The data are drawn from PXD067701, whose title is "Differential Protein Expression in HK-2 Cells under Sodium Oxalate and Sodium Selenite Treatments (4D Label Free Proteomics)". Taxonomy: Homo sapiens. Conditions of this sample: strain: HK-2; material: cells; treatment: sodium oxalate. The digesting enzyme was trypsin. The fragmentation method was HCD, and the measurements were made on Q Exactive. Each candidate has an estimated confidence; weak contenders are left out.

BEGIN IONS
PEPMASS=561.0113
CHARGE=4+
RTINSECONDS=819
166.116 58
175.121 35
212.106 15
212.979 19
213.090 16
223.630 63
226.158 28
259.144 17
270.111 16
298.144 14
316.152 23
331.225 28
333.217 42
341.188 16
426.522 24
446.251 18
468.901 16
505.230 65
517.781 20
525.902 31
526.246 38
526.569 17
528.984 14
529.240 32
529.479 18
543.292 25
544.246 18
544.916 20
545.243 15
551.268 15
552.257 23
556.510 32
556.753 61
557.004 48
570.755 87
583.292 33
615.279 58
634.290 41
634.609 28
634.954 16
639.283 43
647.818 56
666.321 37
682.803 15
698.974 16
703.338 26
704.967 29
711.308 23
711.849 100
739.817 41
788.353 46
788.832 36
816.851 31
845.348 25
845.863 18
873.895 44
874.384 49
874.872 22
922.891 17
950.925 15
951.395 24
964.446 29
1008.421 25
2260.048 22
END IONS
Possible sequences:
- KPDGPGGGPGGSHMGGNYGDDRR - 0.99
Molecular formula: C90H137N33O33S
Share of listed intensity explained: 62%
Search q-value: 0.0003
Protein match: RNA-binding protein FUS (FUS, P35637)
Residues: 451-473
Organism: Homo sapiens
Neutral mass: 2240.016 Da
Peptide ends: one end was not made by the enzyme
Stretches of unproven order: G15-D20
Annotated peaks:
166.116 y2++
175.121 y1+
212.106 int. GPG
213.090 int. PD
223.630 y3++
226.158 b2+
270.111 int. PDG
331.225 y2+
341.188 b3+
426.522 y11+++
446.251 y3+
505.230 y9++
525.902 y15+++
528.984 y22++++
529.240 y22++++ isotope
544.246 y4-NH3+
544.916 y16+++
551.268 b13++
556.510 precursor-H2O++++
556.753 precursor-NH3++++
557.004 precursor-NH3++++ isotope
570.755 y10++
615.279 y19+++
634.290 y20+++
639.283 y11++
666.321 b8+
682.803 y12++
704.967 y22+++
711.308 y13++
739.817 y14++
788.353 y15++
816.851 y16++
845.348 y17++
873.895 y18++
950.925 y20++
964.446 b12+
1008.421 y21++